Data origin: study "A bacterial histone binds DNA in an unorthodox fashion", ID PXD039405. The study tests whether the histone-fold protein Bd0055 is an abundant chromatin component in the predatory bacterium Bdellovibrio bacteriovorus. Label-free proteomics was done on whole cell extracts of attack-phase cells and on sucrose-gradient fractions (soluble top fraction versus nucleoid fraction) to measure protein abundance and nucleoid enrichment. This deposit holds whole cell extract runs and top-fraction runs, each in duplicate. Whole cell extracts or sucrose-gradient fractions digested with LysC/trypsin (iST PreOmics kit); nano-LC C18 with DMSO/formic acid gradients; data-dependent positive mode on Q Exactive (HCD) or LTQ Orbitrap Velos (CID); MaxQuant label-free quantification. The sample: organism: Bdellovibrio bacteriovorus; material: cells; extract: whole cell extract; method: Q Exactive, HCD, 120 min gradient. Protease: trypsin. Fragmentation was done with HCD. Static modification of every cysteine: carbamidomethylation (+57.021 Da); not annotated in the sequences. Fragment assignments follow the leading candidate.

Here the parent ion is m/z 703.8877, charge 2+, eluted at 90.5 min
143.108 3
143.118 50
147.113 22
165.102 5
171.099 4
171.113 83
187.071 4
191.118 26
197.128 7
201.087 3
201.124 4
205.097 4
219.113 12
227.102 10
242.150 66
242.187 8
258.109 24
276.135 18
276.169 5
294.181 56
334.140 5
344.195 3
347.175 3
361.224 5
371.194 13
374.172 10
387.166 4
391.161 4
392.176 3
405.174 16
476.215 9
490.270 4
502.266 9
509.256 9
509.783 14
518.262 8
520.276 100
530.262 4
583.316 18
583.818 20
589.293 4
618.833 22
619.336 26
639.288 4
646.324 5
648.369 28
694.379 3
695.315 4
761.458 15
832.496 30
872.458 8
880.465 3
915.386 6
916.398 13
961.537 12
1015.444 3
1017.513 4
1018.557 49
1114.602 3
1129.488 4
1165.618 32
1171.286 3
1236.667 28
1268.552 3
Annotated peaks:
ion	m/z
y1 +K	147.113
y2 +F	294.181
y4 +PE	520.276
y5 +K	648.369
y6 +L	761.458
y7 +A	832.496
y8 +E	961.537
y9 +G	1018.557
y9 2+	509.783
y10 +F	1165.618
y10 2+	583.316
y11 +A	1236.667
y11 2+	618.833
b2 +AV	171.113
b3 +A	242.150
b7	646.324
y2-H2O	276.169
y4-H2O	502.266
a2	143.118
GE internal	187.071
AF-CO internal	191.118
EA internal	201.087
FG internal	205.097
AF internal	219.113
PE internal	227.102
LK internal	242.187
GEA internal	258.109
AFG internal	276.135
FGE internal	334.140
GEAL internal	371.194
PEF internal	374.172
AFGE internal	405.174
y10 2+ M+1	583.818
y11 2+ M+1	619.336
Ranking:
  AVAFGEALKPEFK | 0.99
Modified residues: none
Theoretical neutral mass: 1405.7606 Da
Mass error: +0.2 ppm
Share of listed intensity explained: 85%
Source protein: Serine hydroxymethyltransferase (glyA, Q6MLK1)
Organism: Bdellovibrio bacteriovorus